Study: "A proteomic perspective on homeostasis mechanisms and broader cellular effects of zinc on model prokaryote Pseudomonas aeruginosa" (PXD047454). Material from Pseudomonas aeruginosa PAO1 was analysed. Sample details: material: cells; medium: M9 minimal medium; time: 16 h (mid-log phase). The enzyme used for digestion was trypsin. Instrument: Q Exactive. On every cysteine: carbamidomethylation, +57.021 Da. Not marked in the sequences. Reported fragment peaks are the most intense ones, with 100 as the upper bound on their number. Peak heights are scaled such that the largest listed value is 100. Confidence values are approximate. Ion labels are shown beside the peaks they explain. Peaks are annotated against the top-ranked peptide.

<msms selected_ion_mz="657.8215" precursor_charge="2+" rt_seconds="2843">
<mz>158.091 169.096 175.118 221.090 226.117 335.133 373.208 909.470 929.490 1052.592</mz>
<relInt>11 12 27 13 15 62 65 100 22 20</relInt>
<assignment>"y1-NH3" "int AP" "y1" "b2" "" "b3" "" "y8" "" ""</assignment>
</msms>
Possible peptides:
- YGNAPAMQVAHR, probable, 90%
Mods: none | Matched intensity: 65% | Cleavages seen: 4 of 11 | Protein: Formate-dependent phosphoribosylglycinamide formyltransferase (purT, Q9HXP3) | Protein positions: 44-55 | Measured neutral mass: 1313.628 Da | Order taken from the database: Y1-G2, P5-H11